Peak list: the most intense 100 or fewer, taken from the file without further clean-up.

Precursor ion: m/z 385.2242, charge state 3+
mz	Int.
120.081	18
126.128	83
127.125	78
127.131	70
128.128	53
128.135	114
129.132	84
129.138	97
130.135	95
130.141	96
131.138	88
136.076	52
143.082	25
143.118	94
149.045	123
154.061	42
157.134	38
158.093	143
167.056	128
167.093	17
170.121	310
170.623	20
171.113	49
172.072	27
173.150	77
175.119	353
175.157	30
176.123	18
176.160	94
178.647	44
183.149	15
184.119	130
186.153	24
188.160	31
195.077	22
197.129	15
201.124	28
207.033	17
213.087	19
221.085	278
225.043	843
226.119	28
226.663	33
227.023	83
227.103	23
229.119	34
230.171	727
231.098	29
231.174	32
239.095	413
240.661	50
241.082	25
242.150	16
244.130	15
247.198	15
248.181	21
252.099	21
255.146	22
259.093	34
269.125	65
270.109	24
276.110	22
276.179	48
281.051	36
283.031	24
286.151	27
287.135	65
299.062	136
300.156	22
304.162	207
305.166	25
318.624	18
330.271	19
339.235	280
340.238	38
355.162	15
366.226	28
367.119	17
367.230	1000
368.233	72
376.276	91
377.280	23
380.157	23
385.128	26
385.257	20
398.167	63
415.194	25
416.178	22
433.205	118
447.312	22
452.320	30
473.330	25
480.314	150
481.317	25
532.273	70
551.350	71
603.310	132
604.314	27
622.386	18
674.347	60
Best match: [TMT6plex]-HLAAVEER
Probability correct: 0.99
PTMs: a TMT 6/10/11-plex tag on the N-terminus; Elemental formula: C47[13C]4H85N14[15N]O15; Monoisotopic mass: 1152.6454 Da; Precursor mass error: +4.6 ppm; Matched intensity: 55%; Backbone bonds with an ion: 7 of 7; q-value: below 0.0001; Measured neutral mass: 1152.651 Da
What each peak is:
- reporter ion, 126.128
- reporter ion, 127.125
- reporter ion, 127.131
- reporter ion, 128.128
- reporter ion, 128.135
- reporter ion, 129.132
- reporter ion, 129.138
- reporter ion, 130.135
- reporter ion, 130.141
- reporter ion, 131.138
- y1-17, 158.093
- y1, 175.119
- y1 iso1, 176.123
- b1^2, 184.119
- tag ion, 230.171
- tag ion iso1, 231.174
- b2^2, 240.661
- internal AAV, 242.150
- b3^2, 276.179
- y2-18, 286.151
- y2-17, 287.135
- internal AVE, 300.156
- y2, 304.162
- y2 iso1, 305.166
- a1, 339.235
- a1 iso1, 340.238
- b1, 367.230
- b1 iso1, 368.233
- y3-18, 415.194
- y3-17, 416.178
- y3, 433.205
- a2, 452.320
- b2, 480.314
- b2 iso1, 481.317
- y4, 532.273
- b3, 551.350
- y5, 603.310
- y5 iso1, 604.314
- b4, 622.386
- y6, 674.347

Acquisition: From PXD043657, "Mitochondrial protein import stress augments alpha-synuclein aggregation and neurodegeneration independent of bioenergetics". organism=Mus musculus. Sample conditions: material: spinal cord, Triton X-100 insoluble fraction; extract: 0.5% Triton X-100 insoluble fraction. Peptides were generated by digestion with trypsin. For these measurements the instrument was Orbitrap Fusion Lumos.